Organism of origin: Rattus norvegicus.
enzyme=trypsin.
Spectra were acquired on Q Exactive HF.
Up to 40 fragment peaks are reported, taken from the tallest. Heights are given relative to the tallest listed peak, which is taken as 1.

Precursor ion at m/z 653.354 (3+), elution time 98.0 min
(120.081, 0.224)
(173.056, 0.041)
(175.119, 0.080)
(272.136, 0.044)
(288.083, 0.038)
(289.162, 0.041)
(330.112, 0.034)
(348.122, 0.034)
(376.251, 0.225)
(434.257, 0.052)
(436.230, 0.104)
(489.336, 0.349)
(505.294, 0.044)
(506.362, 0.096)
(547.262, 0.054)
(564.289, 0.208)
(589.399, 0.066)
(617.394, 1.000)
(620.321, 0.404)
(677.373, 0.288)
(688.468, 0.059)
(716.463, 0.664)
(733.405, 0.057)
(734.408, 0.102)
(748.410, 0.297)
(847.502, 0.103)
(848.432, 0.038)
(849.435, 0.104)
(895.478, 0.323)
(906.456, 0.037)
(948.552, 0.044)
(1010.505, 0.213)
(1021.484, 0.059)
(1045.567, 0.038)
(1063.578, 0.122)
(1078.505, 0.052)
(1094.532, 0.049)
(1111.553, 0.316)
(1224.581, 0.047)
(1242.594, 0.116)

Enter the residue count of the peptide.
Number of residues: 14.

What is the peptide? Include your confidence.
#1 (+304.21)-ALQVMTDFAIQFNR, probability 0.99

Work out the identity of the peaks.
120.081 (immonium F) | 175.119 (y1) | 272.136 (y2-NH3) | 289.162 (y2) | 330.112 (internal MTD-H2O) | 348.122 (internal MTD) | 376.251 (b1) | 436.230 (y3) | 489.336 (b2) | 547.262 (y4-NH3) | 564.289 (y4) | 589.399 (a3) | 617.394 (b3) | 677.373 (y5) | 688.468 (a4) | 716.463 (b4) | 748.410 (y6) | 847.502 (b5) | 895.478 (y7) | 948.552 (b6) | 1010.505 (y8) | 1045.567 (b7-H2O) | 1063.578 (b7) | 1094.532 (y9-NH3) | 1111.553 (y9) | 1224.581 (y10-H2O) | 1242.594 (y10)

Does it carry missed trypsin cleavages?
There are none.

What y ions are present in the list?
y1, y2, y3, y4, y5, y6, y7, y8, y9 and y10.

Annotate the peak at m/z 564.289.
That peak, m/z 564.289, is y4: the last 4 residues (QFNR), charge 1+.